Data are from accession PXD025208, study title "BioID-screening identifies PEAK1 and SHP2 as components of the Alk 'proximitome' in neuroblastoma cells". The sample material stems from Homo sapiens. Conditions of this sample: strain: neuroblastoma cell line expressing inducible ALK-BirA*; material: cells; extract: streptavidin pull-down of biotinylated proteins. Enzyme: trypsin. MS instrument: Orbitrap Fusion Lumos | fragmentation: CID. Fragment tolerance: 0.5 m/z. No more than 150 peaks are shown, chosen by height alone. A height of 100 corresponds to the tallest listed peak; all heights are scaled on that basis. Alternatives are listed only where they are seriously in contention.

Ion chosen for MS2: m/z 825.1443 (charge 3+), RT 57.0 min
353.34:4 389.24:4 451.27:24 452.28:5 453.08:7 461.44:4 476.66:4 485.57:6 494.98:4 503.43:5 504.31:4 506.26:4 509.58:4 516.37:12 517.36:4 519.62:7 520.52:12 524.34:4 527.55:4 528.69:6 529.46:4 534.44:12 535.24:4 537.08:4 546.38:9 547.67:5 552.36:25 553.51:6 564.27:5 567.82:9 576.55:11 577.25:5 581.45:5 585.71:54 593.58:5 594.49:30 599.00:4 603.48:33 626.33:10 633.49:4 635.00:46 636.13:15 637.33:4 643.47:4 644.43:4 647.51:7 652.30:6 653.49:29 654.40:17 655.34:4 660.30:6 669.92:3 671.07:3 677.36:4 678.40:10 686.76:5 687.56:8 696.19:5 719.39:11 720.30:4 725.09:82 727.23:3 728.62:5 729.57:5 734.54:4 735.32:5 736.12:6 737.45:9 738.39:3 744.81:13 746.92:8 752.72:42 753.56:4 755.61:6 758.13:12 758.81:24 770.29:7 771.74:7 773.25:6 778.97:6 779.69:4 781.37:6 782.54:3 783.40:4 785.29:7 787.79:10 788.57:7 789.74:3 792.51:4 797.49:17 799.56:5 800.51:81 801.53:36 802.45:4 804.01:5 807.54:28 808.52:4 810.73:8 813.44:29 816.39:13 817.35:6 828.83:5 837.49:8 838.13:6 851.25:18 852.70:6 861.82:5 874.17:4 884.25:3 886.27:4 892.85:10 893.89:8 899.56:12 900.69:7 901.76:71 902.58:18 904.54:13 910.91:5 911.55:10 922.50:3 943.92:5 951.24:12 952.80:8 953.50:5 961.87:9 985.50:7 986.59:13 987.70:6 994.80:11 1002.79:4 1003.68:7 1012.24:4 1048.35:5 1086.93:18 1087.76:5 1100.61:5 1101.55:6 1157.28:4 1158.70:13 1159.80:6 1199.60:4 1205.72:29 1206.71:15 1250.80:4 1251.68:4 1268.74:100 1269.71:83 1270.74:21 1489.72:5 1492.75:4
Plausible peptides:
  LSTPSSVTK[+304.2071]PANSVFTTK[+304.2071] 0.99
Modified residues: a TMTpro tag on K9 and a TMTpro tag on K18
Calculated monoisotopic mass: 2472.4085 Da
Precursor mass error: +1.0 ppm
Backbone bonds with an ion: 13 of 17
Protein match: Zinc finger CCCH-type antiviral protein 1 (ZC3HAV1, Q7Z2W4)
Precursor neutral mass: 2472.411 Da
Peak assignments: y9 = 1268.74, y9 13C = 1269.71, y15³⁺ = 725.09, y4 = 800.51, y11²⁺ = 901.76, y9²⁺ = 635.00, y4 13C = 801.53, b9²⁺ = 603.48, b9-H2O²⁺ = 594.49, b9 = 1205.72, y3 = 653.49, y2 = 552.36, y1 = 451.27, y10²⁺ = 851.25, y15²⁺ = 1086.93, b9 13C = 1206.71, b12²⁺ = 744.81, y6 = 986.59, y12²⁺ = 951.24, y5 = 899.56, y2-H2O = 534.44, y13²⁺ = 994.80, b11-H2O²⁺ = 678.40, y17³⁺ or b13²⁺ = 787.79, y10³⁺ = 567.82, b16²⁺ = 961.87, b14²⁺ = 837.49, b11²⁺ = 687.56, y5 13C = 900.69, y2 13C = 553.51, y6 13C = 987.70, y7 = 1100.61, y1 13C = 452.28